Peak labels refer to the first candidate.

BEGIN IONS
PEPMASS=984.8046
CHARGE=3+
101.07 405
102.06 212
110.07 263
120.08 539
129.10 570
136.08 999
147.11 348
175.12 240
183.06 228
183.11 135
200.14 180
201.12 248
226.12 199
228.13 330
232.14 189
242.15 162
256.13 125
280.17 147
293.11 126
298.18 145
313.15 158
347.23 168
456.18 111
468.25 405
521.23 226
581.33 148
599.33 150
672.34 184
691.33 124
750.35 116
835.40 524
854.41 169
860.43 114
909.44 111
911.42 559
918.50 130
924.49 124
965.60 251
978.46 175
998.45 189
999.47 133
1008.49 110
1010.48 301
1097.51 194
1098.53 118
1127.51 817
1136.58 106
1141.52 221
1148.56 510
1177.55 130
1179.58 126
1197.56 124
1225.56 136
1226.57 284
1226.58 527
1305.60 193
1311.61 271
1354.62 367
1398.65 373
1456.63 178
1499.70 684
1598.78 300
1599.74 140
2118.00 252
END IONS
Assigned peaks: 147.11 (y1); 347.23 (y3); 918.50 (y8); 1148.56 (y10); 1311.61 (y11); 1398.65 (y12); 1499.70 (y13); 750.35 (y13(2+)); 1598.78 (y14); 2118.00 (y18); 1197.56 (y20(2+)); 672.34 (b6); 835.40 (b7); 998.45 (b8); 1127.51 (b9); 1226.58 (b10); 1354.62 (b11); 129.10 (y1-H2O); 183.11 (int(VT-H2O)); 200.14 (int(VQ-CO)); 201.12 (int(VT)); 228.13 (int(VQ)); 293.11 (int(YE)); 456.18 (int(YYE)); 101.07 (immonium Q); 102.06 (immonium E); 110.07 (immonium H); 136.08 (immonium Y)
Possible peptides:
1) W[+31.9898]PGSVLYYEVQVTSYDDASHLYTVK (medium, 80%)
2) anything else (very low, 20%)
Observed mass: 2951.392 Da

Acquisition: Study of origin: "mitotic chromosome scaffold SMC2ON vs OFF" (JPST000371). Sampled organism(s): Gallus gallus. Mitotic chromosome scaffolds isolated from SILAC-labelled cells with SMC2 on or off, mixed, digested and analysed by LC-MS/MS with HCD on an LTQ Orbitrap Velos. Experimental condition: material: mitotic chromosome scaffold; silac mix: SMC2 on versus SMC2 off. Proteolytic enzyme: trypsin. Which instrument? LTQ Orbitrap Velos.